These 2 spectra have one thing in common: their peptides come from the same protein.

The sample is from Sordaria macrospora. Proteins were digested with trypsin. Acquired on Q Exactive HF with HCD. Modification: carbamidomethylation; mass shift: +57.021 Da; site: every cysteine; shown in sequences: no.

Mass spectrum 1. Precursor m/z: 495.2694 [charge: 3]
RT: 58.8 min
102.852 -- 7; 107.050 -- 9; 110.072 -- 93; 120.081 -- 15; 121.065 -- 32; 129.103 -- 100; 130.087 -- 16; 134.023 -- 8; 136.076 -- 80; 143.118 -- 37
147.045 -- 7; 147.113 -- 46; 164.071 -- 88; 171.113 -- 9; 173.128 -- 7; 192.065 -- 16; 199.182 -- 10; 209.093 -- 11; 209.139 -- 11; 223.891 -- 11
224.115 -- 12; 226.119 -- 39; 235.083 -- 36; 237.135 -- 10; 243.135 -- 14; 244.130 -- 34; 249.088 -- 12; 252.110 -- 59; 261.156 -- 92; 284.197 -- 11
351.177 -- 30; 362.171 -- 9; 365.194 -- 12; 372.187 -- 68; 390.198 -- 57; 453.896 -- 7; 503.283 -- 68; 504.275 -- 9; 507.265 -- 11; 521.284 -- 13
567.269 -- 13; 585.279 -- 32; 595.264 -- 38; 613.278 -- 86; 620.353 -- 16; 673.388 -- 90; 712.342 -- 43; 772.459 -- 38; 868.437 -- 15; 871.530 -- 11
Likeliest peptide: [Formyl]-YGLNHVVGLIENK [highly likely]
Matched peaks:
129.103  y1-H2O
110.072  imm. H
261.156  y2
673.388  y6
164.071  a1
613.278  b5
136.076  imm. Y
503.283  y4
372.187  y3-H2O
252.110  internal NH
390.198  y3
147.113  y1
712.342  b6
772.459  y7
595.264  b5-H2O
143.118  internal GL-CO
244.130  y2-NH3
585.279  a5
351.177  internal NHV
192.065  b1
130.087  y1-NH3
868.437  b8
243.135  internal IE
224.115  internal NH-CO
249.088  b2
365.194  internal LNH
871.530  y8
284.197  internal GLI
209.139  internal HV-CO
237.135  internal HV
171.113  internal GL
362.171  b3

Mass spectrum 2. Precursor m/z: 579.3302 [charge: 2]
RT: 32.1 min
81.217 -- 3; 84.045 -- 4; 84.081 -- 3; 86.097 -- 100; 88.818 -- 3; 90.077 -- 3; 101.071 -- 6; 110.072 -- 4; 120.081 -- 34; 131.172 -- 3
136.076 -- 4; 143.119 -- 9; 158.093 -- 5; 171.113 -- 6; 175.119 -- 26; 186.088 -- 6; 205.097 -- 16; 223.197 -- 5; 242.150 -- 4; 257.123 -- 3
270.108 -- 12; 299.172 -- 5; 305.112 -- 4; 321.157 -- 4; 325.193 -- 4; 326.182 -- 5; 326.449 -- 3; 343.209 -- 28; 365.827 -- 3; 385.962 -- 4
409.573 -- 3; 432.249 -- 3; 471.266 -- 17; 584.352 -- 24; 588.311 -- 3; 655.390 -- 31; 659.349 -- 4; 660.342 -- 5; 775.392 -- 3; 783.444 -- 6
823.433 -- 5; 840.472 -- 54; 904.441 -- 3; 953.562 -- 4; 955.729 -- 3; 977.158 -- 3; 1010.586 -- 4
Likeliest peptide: FGIGQAIQPAR [almost certain]
Matched peaks:
86.097  imm. L/I
840.472  y8
120.081  imm. F
655.390  y6
343.209  y3
175.119  y1
584.352  y5
471.266  y4
205.097  b2
143.119  internal GI-CO
783.444  y7
171.113  internal GI
101.071  imm. Q
186.088  internal GQ
326.182  y3-NH3
823.433  y8-NH3
299.172  internal IGQ
158.093  y1-NH3
84.045  imm. Q-NH3
953.562  y9
242.150  internal IQ
1010.586  y10
257.123  internal GQA

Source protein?
60S ribosomal protein L8 (SMACR_03419, A0A8S8ZCL8).

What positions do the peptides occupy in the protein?
FGIGQAIQPAR (37-47), YGLNHVVGLIENK (137-149).

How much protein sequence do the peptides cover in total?
Coverage 9% (24/262 residues).